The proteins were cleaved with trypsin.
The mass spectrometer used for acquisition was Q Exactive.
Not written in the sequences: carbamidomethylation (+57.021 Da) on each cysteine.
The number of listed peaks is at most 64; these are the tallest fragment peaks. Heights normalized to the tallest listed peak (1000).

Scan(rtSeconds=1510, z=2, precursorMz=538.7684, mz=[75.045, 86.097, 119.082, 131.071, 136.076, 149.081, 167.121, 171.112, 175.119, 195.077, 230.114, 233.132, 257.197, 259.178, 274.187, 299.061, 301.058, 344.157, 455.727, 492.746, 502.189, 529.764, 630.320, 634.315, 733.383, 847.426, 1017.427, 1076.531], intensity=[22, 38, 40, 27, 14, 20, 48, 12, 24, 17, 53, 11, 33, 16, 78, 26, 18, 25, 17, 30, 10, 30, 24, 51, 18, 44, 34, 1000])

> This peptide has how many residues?
Length: 10 residues.

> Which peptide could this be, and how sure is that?
TQNVSASDVR
Confidence in the match: 0.99

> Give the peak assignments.
175.119: y1 | 230.114: b2 | 274.187: y2 | 344.157: b3 | 529.764: precursor-18^2 | 634.315: y6 | 733.383: y7 | 847.426: y8 | 1076.531: precursor

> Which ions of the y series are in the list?
y1, y2, y6, y7 and y8.